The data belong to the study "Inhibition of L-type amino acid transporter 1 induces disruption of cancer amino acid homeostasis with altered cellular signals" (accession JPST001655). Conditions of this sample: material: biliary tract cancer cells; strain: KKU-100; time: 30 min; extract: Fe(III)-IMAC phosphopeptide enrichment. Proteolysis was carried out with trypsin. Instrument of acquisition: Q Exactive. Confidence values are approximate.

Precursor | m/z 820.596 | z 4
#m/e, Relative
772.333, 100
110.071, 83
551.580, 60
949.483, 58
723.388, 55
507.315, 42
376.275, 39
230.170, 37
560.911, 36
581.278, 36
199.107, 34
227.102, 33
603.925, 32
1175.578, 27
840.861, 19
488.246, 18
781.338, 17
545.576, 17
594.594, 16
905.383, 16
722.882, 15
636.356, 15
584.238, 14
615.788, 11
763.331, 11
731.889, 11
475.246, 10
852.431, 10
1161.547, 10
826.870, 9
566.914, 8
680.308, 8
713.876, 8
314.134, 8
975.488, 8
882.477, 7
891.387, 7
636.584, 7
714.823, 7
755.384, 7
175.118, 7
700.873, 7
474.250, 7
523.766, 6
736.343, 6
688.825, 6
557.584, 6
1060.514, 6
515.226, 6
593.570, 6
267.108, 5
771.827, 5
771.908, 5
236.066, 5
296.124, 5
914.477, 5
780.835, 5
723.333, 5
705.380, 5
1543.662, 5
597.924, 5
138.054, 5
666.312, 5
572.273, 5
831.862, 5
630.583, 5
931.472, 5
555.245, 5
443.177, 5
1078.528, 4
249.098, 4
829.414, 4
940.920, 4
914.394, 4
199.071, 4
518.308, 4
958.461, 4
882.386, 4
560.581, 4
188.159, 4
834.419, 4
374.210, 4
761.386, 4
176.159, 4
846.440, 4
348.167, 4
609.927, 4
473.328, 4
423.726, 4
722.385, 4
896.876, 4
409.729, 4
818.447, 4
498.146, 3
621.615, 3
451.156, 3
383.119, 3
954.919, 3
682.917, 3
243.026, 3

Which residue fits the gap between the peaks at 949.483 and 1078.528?
The match is glutamate (E): gap 129.045, residue mass 129.043.

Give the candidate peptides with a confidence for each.
(tmt)-RC(cam)QTAEADS(ph)ES(ph)DHEVPEPESEMK(tmt)
Assignment confidence: confident

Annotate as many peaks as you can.
- 110.071: imm. H
- 230.170: whole tag
- 296.124: int PES-H2O
- 314.134: int PES
- 376.275: y1
- 423.726: b5²⁺
- 443.177: int EPES
- 475.246: y6²⁺
- 488.246: b6²⁺
- 507.315: y2
- 518.308: a2
- 523.766: b7²⁺
- 572.273: b8-H2O²⁺
- 581.278: b8²⁺
- 615.788: b9-H3PO4²⁺
- 636.356: y3
- 680.308: b10-H3PO4²⁺
- 705.380: y4-H2O
- 723.388: y4
- 818.447: a5
- 829.414: b5-NH3
- 834.419: y5-H2O
- 846.440: b5
- 852.431: y5
- 931.472: y6-H2O
- 949.483: y6
- 958.461: b6-NH3
- 975.488: b6
- 1060.514: y7-H2O
- 1078.528: y7
- 1161.547: b8
- 1175.578: y8